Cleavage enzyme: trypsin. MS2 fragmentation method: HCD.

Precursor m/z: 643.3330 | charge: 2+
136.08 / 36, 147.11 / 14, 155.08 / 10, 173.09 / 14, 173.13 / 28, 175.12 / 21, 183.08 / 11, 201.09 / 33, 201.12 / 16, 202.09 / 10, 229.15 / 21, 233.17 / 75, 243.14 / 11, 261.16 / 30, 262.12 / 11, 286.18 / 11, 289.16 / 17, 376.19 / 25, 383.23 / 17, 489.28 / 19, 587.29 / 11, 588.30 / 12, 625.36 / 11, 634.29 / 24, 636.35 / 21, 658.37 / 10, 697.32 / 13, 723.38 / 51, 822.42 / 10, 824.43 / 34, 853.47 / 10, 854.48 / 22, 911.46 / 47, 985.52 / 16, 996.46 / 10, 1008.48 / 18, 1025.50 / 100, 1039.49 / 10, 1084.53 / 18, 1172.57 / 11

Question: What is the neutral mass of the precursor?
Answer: Neutral mass: 1284.651 Da; formula: (m/z − 1.00728) × 2.

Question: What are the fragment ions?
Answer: internal IS-28 173.13 | y1 175.12 | internal IS 201.12 | a2 233.17 | b2 261.16 | internal FN 262.12 | y2 289.16 | y3 376.19 | y4 489.28 | y5 636.35 | y6 723.38 | y7 824.43 | y8 911.46 | y9-17 1008.48 | y9 1025.50 | y10 1172.57

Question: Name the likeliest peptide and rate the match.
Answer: LFNSTSFISNR
Confidence in the match: 99%
Competing matches: none in contention

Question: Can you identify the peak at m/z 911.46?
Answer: The signal at m/z 911.46 corresponds to y8, namely the last 8 residues (STSFISNR), charge 1+.

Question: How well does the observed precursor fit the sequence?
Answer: The deviation from the calculated m/z of 643.3304 is +4.0 ppm.